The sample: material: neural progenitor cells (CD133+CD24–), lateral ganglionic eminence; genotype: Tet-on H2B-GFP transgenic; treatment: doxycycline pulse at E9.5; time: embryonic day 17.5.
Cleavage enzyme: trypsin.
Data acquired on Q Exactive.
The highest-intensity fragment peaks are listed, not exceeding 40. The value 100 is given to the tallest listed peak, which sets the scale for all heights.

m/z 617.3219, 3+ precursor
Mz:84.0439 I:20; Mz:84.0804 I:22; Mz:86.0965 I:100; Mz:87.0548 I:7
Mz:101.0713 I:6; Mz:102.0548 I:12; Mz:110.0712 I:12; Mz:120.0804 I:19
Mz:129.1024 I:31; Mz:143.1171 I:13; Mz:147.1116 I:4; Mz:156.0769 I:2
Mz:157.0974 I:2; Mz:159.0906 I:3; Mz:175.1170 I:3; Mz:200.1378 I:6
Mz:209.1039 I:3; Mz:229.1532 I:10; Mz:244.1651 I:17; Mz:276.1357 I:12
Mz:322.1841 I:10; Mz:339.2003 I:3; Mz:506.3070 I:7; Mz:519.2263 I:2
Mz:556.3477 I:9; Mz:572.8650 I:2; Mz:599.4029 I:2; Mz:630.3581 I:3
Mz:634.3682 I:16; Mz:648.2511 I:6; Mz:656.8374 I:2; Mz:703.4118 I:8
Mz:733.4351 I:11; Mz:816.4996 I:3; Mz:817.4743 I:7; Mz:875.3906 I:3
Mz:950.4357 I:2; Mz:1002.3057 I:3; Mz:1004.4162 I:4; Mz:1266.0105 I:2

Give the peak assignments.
{"147.1116": "y1 +K", "244.1651": "y2 +P", "519.2263": "y4 +C[Carbamidomethyl]D", "875.3906": "y7 +NLE", "1004.4162": "y8 +E", "209.1039": "b2 +AH", "322.1841": "b3 +L", "506.3070": "b5 +LA", "634.3682": "b6 +Q", "733.4351": "b7 +V", "129.1024": "y1-H2O", "84.0439": "imm(E-H2O)", "84.0804": "imm(K-NH3)", "86.0965": "imm(L/I)", "87.0548": "imm(N)", "101.0713": "imm(Q)", "102.0548": "imm(E)", "110.0712": "imm(H)"}

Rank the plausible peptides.
AHLLAQVIENLEC[Carbamidomethyl]DPK
Certainty: high
Also possible: none

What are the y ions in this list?
y1, y2, y4, y7 and y8.